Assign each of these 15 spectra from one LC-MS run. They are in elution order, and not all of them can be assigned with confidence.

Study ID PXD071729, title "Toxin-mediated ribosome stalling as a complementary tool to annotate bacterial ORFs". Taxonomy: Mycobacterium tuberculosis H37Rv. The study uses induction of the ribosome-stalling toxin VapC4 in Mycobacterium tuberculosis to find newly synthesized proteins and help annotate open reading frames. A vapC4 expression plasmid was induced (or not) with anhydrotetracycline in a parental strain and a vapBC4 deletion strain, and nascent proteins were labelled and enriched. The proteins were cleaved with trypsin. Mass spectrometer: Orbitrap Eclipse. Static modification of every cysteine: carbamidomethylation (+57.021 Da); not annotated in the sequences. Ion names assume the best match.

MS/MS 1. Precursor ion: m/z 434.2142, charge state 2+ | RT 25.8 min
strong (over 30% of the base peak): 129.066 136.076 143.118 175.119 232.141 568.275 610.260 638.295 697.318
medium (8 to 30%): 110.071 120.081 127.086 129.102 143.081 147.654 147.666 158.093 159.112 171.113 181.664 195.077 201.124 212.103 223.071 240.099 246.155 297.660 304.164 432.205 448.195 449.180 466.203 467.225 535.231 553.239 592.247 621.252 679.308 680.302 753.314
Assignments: 175.119 -> y1 +R, 304.164 -> y2 +E, 467.225 -> y3 +Y, 568.275 -> y4 +T, 697.318 -> y5 +E, 171.113 -> b2 +AV, 158.093 -> y1-NH3, 679.308 -> y5-H2O, 143.118 -> a2, 136.076 -> imm Y
Assignment: AVETYER 99%
Modified residues: none | Calculated mass: 866.4134 Da | Protein: Ribonuclease VapC40 (vapC40, P9WF61) | Taxon: Mycobacterium tuberculosis | Order not shown by the fragments: A1-V2

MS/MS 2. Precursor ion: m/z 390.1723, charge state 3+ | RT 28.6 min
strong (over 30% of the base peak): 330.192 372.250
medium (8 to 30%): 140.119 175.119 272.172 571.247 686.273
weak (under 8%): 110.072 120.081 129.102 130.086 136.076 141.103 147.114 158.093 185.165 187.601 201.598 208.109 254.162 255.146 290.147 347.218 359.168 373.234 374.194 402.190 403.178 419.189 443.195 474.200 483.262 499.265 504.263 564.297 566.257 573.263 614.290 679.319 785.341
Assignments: 175.119 -> y1 +R, 290.147 -> y2 +D, 419.189 -> y3 +E, 566.257 -> y4 +F, 403.178 -> b4, 158.093 -> y1-NH3, 443.195 -> y7-H2O^2, 110.072 -> imm H, 120.081 -> imm F
Assignment: [Gln->pyro-Glu]-QPGHAEFEDR 90%
Modified residues: cyclisation to pyroglutamate on the N-terminus | Calculated mass: 1167.4945 Da | Protein: Succinate--CoA ligase [ADP-forming] subunit beta (sucC, P9WGC5) | Taxon: Mycobacterium tuberculosis | Order not shown by the fragments: Q1-H4, A5-E6

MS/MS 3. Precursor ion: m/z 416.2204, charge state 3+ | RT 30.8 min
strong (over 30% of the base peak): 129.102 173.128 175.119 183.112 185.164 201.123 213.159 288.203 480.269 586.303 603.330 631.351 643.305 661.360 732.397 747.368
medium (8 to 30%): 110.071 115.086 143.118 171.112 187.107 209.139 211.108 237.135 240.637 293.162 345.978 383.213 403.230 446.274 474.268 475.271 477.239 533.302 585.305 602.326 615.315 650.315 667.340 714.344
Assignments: 650.315 -> y6, 747.368 -> y7 +P, 477.239 -> b10^2, 129.102 -> y1-H2O, 115.086 -> a2
Assignment: AATQKPPGDSFK 90%
Modified residues: none | Calculated mass: 1245.6354 Da | Protein: Enoyl-CoA hydratase EchA19 (echA19, O53561) | Taxon: Mycobacterium tuberculosis | Order not shown by the fragments: A1-K5, P7-S10, F11-K12

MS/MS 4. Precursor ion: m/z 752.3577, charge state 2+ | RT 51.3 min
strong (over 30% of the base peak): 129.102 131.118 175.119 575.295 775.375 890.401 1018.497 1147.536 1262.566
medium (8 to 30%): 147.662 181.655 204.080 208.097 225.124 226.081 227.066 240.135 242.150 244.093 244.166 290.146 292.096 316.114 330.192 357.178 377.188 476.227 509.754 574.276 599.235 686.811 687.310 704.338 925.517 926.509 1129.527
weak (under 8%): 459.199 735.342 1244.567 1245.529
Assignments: 175.119 -> y1 +R, 290.146 -> y2 +D, 476.227 -> y3 +W, 575.295 -> y4 +V, 704.338 -> y5 +E, 775.375 -> y6 +A, 890.401 -> y7 +D, 1018.497 -> y8 +K, 509.754 -> y8^2, 1147.536 -> y9 +E, 574.276 -> y9^2, 1262.566 -> y10 +D, 242.150 -> b2 +LQ, 357.178 -> b3 +D, 459.199 -> y3-NH3, 687.310 -> y5-NH3, 1129.527 -> y9-H2O, 1244.567 -> y10-H2O, 1245.529 -> y10-NH3, 686.811 -> y11-H2O^2, 225.124 -> b2-NH3, 244.093 -> int QD, 316.114 -> int DAE
Assignment: LQDEKDAEVWDR 99%
Modified residues: none | Calculated mass: 1502.7001 Da | Protein: Ribonucleoside-diphosphate reductase subunit beta nrdF2 (nrdF2, P9WH71) | Taxon: Mycobacterium tuberculosis | Order not shown by the fragments: L1-Q2

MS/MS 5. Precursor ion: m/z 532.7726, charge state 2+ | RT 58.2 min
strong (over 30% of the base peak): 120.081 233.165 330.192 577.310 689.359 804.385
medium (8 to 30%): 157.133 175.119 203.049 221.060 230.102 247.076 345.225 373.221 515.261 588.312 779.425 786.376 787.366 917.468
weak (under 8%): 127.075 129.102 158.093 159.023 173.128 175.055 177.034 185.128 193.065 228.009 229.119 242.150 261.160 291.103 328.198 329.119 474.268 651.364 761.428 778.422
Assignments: 175.119 -> y1 +R, 345.225 -> y3 +GL, 474.268 -> y4 +E, 588.312 -> y5 +N, 689.359 -> y6 +T, 804.385 -> y7 +D, 917.468 -> y8 +L, 261.160 -> b2 +FL, 158.093 -> y1-NH3, 328.198 -> y3-NH3, 786.376 -> y7-H2O, 787.366 -> y7-NH3, 233.165 -> a2, 229.119 -> int LD, 120.081 -> imm F
Assignment: FLDTNEGLR 99%
Modified residues: none | Calculated mass: 1063.5298 Da | Protein: ESX-3 secretion system protein EccA3 (eccA3, P9WPI3) | Taxon: Mycobacterium tuberculosis | Order not shown by the fragments: G7-L8

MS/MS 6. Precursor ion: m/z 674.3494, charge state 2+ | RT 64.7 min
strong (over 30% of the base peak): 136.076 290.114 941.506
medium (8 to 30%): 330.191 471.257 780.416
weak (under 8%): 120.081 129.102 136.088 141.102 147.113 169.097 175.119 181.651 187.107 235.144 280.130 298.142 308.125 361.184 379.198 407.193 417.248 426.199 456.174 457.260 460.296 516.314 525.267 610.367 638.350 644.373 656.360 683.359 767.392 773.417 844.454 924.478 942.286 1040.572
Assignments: 175.119 -> y1 +R, 417.248 -> y3 +IE, 516.314 -> y4 +V, 644.373 -> y5 +Q, 773.417 -> y6 +E, 844.454 -> y7 +A, 941.506 -> y8 +P, 471.257 -> y8^2, 1040.572 -> y9 +V, 308.125 -> b3 +GSY, 407.193 -> b4 +V, 924.478 -> y8-NH3, 290.114 -> b3-H2O, 280.130 -> a3, 379.198 -> a4, 141.102 -> int PA-CO, 169.097 -> int PA, 298.142 -> int PAE, 426.199 -> int PAEQ, 525.267 -> int PAEQV, 638.350 -> int PAEQVI, 136.076 -> imm Y
Assignment: GSYVPAEQVIER 99%
Modified residues: none | Calculated mass: 1346.6830 Da | Protein: Leucine--tRNA ligase (leuS, P9WFV1) | Taxon: Mycobacterium tuberculosis | Order not shown by the fragments: G1-Y3, I10-E11

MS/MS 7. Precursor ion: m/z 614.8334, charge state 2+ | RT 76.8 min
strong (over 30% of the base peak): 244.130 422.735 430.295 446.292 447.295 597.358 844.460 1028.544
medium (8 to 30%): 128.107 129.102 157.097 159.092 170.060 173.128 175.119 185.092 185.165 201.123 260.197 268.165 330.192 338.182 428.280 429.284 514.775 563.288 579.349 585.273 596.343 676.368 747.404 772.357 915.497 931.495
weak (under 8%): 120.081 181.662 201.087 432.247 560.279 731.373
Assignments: 260.197 -> y2 +LK, 432.247 -> y4 +GD, 563.288 -> y5 +M, 676.368 -> y6 +L, 747.404 -> y7 +A, 844.460 -> y8 +P, 422.735 -> y8^2, 931.495 -> y9 +S, 1028.544 -> y10 +P, 514.775 -> y10^2, 201.123 -> b2 +VT, 129.102 -> y1-H2O, 173.128 -> a2, 585.273 -> int PALMGD
Assignment: VTPSPALMGDLK 99%
Modified residues: none | Calculated mass: 1227.6533 Da | Protein: DNA polymerase III subunit alpha (dnaE1, P9WNT7) | Taxon: Mycobacterium tuberculosis | Order not shown by the fragments: V1-T2, G9-D10, L11-K12

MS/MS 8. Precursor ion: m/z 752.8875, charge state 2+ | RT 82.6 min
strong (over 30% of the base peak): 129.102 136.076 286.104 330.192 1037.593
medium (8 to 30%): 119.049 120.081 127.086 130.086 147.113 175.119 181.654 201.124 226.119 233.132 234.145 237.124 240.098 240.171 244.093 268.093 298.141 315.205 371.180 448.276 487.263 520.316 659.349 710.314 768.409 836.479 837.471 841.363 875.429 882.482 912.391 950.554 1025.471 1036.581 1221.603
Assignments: 147.113 -> y1 +K, 130.086 -> y1-NH3, 226.119 -> b3-H2O, 129.102 -> a2
Assignment: GVSLVENLM[Oxidation]GDAVGK 60%; anything else 40%

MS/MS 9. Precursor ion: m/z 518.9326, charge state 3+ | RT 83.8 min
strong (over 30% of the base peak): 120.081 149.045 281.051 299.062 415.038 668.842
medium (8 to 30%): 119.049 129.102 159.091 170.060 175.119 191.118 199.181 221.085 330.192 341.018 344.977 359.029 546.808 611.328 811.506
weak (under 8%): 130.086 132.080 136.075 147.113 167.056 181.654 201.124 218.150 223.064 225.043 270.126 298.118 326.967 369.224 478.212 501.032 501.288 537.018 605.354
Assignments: 175.119 -> y1 +R, 369.224 -> y3 +PP, 546.808 -> y9^2, 611.328 -> y10^2 +E, 668.842 -> y11^2 +D, 605.354 -> y5-NH3, 191.118 -> a2, 120.081 -> imm F, 159.091 -> imm W
Assignment: AFDEGWVQPRPPR 90%
Modified residues: none | Calculated mass: 1553.7739 Da | Protein: Glutamate synthase [NADPH] small chain (gltD, P9WN19) | Taxon: Mycobacterium tuberculosis | Order not shown by the fragments: A1-F2, G5-R10

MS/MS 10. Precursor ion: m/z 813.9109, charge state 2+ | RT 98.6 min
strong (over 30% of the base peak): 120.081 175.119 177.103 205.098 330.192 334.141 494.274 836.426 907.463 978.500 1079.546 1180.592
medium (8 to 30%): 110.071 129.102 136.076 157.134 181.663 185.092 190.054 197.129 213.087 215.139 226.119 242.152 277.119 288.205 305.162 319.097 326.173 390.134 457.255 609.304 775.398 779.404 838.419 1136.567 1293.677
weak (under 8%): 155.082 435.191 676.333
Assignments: 175.119 -> y1 +R, 494.274 -> y4 +TAF, 609.304 -> y5 +D, 779.404 -> y7 +GL, 836.426 -> y8 +G, 907.463 -> y9 +A, 978.500 -> y10 +A, 1079.546 -> y11 +T, 1180.592 -> y12 +T, 1293.677 -> y13 +I, 205.098 -> b2 +GF, 334.141 -> b3 +E, 305.162 -> y2-NH3, 177.103 -> a2, 197.129 -> int IT-H2O, 215.139 -> int IT, 277.119 -> int FE, 120.081 -> imm F
Assignment: GFEITTAAGGLDTAFR 99%
Modified residues: none | Calculated mass: 1625.8049 Da | Protein: Peptidase M20 domain-containing protein 2 (amiB1, L7N690) | Taxon: Mycobacterium tuberculosis | Order not shown by the fragments: G1-F2, G10-L11, T13-F15

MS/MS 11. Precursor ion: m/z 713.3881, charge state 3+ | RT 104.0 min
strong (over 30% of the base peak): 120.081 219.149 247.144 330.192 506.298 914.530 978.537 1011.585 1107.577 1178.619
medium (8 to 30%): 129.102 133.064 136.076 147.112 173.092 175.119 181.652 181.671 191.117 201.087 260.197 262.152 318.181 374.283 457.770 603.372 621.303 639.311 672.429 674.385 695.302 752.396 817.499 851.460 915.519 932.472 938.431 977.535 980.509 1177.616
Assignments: 147.112 -> y1 +K, 914.530 -> y10, 457.770 -> y10^2, 1011.585 -> y11 +P, 506.298 -> y11^2, 639.311 -> b6, 752.396 -> b7 +I, 851.460 -> b8 +V, 980.509 -> b9 +E, 129.102 -> y1-H2O, 621.303 -> b6-H2O, 120.081 -> imm F
Assignment: EHTVTAIVEFPPAGTLSGIAK 90%
Modified residues: none | Calculated mass: 2137.1419 Da | Protein: Malonyl CoA-acyl carrier protein transacylase (fabD, P9WNG5) | Taxon: Mycobacterium tuberculosis | Order not shown by the fragments: E1-A6, P12-A20
Probable co-eluting peptide: VFAECTITELLK (2+), giving 247.144 -> b2, 260.197 -> y2, 318.181 -> b3, 603.372 -> y5, 817.499 -> y7, 977.535 -> y8, 1177.616 -> y10

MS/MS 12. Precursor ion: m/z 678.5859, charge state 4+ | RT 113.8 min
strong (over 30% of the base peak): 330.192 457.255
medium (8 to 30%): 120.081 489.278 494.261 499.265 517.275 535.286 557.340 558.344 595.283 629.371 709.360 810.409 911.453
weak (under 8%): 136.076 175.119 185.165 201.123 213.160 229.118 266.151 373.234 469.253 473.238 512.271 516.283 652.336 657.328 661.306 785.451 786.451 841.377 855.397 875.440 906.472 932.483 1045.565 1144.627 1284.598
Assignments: 175.119 -> y1 +R, 489.278 -> y5, 652.336 -> y6 +Y, 709.360 -> y7 +G, 810.409 -> y8 +T, 911.453 -> y9 +T, 1284.598 -> y13, 229.118 -> b2 +ID, 512.271 -> b5 +PSV, 855.397 -> y17-H2O^2, 494.261 -> b5-H2O, 201.123 -> a2, 473.238 -> int VPFE, 120.081 -> imm F, 136.076 -> imm Y
Assignment: IDPSVPFEVACLVGCGVTTGYGSAVR 90%
Modified residues: only the fixed ones | Calculated mass: 2710.3095 Da | Protein: Alcohol dehydrogenase B (adhB, P9WQC7) | Taxon: Mycobacterium tuberculosis | Order not shown by the fragments: I1-D2, P3-V5, P6-V13, G14-V17, G22-V25

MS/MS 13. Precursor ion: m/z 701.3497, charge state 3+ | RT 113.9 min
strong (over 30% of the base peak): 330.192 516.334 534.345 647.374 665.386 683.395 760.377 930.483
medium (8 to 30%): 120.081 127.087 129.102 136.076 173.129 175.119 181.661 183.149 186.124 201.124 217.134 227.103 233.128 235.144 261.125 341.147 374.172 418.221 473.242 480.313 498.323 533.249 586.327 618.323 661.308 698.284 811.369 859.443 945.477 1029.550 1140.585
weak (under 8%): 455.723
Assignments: 175.119 -> y1 +R, 418.221 -> y3 +GW, 533.249 -> y4 +D, 661.308 -> y5 +Q, 760.377 -> y6 +V, 859.443 -> y7 +V, 930.483 -> y8 +A, 1029.550 -> y9 +V, 235.144 -> a2, 341.147 -> int PEN, 698.284 -> int PEMPEN, 136.076 -> imm Y
Assignment: VYPEMPENLVAVVQDGWR 90%
Modified residues: none | Calculated mass: 2101.0303 Da | Protein: Conserved protein (Rv0074, O53619) | Taxon: Mycobacterium tuberculosis | Order not shown by the fragments: V1-L9, G16-W17

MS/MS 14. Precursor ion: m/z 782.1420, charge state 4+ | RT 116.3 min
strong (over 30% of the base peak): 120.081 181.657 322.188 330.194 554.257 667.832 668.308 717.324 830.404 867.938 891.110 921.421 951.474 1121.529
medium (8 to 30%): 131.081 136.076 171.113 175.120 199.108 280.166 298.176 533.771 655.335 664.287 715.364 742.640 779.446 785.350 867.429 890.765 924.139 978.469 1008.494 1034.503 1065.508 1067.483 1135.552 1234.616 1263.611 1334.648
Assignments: 175.120 -> y1 +R, 322.188 -> y2 +F, 921.421 -> y7, 1034.503 -> y8 +L, 1135.552 -> y9 +T, 1263.611 -> y10 +Q, 1334.648 -> y11 +A, 667.832 -> y11^2, 867.429 -> y16^2, 951.474 -> y18^2 +PA, 1008.494 -> y19^2 +N, 890.765 -> y25^3, 715.364 -> y12-H2O^2, 830.404 -> y15-NH3^2, 131.081 -> a2, 171.113 -> int PT-CO, 199.108 -> int PT, 280.166 -> int PTV-H2O, 298.176 -> int PTV, 120.081 -> imm F, 867.938 -> y16^2 M+1
Assignment: SAPTVFIDAAHNPAGASALAQTLAHEFDFR 90%
Modified residues: none | Calculated mass: 3124.5366 Da | Protein: Dihydrofolate synthase/folylpolyglutamate synthase (folC, I6Y0R5) | Taxon: Mycobacterium tuberculosis | Order not shown by the fragments: S1-V5, F6-H11, P13-A14, G15-L19, A24-D28

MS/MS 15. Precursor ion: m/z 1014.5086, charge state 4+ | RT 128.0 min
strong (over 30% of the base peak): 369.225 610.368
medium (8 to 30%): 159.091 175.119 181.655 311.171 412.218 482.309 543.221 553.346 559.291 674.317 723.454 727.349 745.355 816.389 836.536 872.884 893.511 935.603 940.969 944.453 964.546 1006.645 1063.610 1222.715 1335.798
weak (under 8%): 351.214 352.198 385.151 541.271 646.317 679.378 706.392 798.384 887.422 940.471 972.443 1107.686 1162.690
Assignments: 175.119 -> y1 +R, 369.225 -> y3 +PP, 482.309 -> y4 +L, 553.346 -> y5 +A, 610.368 -> y6 +G, 723.454 -> y7 +L, 836.536 -> y8 +L, 935.603 -> y9 +V, 1006.645 -> y10 +A, 1107.686 -> y11 +T, 1222.715 -> y12 +D, 1335.798 -> y13 +L, 674.317 -> b6, 745.355 -> b7 +A, 816.389 -> b8 +A, 887.422 -> b9 +A, 944.453 -> b10 +G, 351.214 -> y3-H2O, 352.198 -> y3-NH3, 385.151 -> b3-H2O, 543.221 -> b5-H2O, 727.349 -> b7-H2O, 798.384 -> b8-H2O, 646.317 -> a6, 311.171 -> int PVN, 412.218 -> int PVNT, 559.291 -> int PVNTF, 159.091 -> imm W
Assignment: DTWSALAAAGLDSVPVNTFSYYDQM[Oxidation]LDTAVLLGALPPR 90%
Modified residues: oxidation on M25 | Calculated mass: 4054.0034 Da | Protein: 5-methyltetrahydropteroyltriglutamate--homocysteine methyltransferase (metE, P9WK07) | Taxon: Mycobacterium tuberculosis | Order not shown by the fragments: D1-L6, L11-M25